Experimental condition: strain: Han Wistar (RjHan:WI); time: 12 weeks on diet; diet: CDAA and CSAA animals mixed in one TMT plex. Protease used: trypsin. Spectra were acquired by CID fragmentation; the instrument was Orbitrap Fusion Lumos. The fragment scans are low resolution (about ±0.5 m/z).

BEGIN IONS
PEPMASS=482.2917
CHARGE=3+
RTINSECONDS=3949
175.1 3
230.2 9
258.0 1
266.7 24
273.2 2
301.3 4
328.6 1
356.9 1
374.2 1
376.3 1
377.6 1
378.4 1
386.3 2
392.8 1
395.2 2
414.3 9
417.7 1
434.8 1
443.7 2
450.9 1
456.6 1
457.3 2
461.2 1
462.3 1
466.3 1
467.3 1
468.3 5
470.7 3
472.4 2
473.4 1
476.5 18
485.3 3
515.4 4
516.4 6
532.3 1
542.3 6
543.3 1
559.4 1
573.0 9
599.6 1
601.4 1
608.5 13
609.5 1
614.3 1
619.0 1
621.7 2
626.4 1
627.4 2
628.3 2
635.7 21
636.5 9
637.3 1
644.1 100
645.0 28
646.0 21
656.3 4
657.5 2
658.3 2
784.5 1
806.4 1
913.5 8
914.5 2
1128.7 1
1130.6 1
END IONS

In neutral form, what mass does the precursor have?
Taking the proton mass 1.00728 off the m/z and then multiplying by 3 gives 1443.853 Da.

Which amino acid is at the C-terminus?
Arginine, symbol R.

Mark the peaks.
175.1 [y1 +R]; 266.7 [y2^2+ +K[TMT6plex]]; 516.4 [y7^2+]; 573.0 [y8^2+ +L]; 301.3 [b1 +[TMT6plex]-A]; 414.3 [b2 +L]; 485.3 [b3 +A]; 542.3 [b4 +G]; 656.3 [b5 +N]; 913.5 [b7 +QE]; 635.7 [b8^2+ +K[TMT6plex]]; 515.4 [y2-NH3]; 476.5 [precursor-H2O^3+]; 543.3 [b4 isotope]; 914.5 [b7 isotope]

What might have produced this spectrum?
[TMT6plex]-ALAGNQEK[TMT6plex]R 99%

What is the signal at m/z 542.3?
The peak at m/z 542.3 comes from b4, that is, the first 4 residues (ALAG), charge 1+.

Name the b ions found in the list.
b1, b2, b3, b4, b5, b7 and b8.